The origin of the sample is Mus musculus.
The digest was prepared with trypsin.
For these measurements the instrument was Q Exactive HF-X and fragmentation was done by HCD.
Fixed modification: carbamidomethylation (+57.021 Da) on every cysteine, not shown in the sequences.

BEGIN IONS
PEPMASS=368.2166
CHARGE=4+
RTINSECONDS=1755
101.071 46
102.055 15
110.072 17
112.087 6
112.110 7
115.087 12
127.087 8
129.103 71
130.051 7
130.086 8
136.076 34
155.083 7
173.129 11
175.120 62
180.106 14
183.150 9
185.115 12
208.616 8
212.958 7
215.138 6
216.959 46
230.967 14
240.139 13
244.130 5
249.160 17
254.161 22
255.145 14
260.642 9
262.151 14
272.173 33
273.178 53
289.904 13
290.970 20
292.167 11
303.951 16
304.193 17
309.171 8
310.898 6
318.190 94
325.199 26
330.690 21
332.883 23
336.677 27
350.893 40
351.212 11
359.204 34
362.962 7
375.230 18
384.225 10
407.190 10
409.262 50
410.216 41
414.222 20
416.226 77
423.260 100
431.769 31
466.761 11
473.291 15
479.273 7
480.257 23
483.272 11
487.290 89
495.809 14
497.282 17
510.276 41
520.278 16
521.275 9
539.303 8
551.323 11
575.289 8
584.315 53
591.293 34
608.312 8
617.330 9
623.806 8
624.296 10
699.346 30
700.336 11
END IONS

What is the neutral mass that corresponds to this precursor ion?
Computed: 1468.837 Da. Method: (m/z − 1.00728) × 4.

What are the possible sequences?
RRPPQPIQQPPR (99%)

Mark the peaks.
423.260 (b7++) | 318.190 (b5++) | 487.290 (b8++) | 175.120 (y1) | 101.071 (immonium Q) | 272.173 (y2) | 325.199 (b8+++) | 480.257 (y4-NH3) | 254.161 (b4++) | 497.282 (y4) | 255.145 (y2-NH3) | 185.115 (y3++) | 551.323 (b9++) | 351.212 (y3-H2O) | 608.312 (y5-NH3) | 479.273 (y4-H2O) | 112.087 (immonium R-NH3)
Apparently also in the isolation window: LYKDPAGPSR, charge 3, m/z 368.53; its peaks: 262.151 (y2) | 359.204 (y3) | 416.226 (y4) | 520.278 (b4) | 584.315 (y6) | 617.330 (b5) | 699.346 (y7)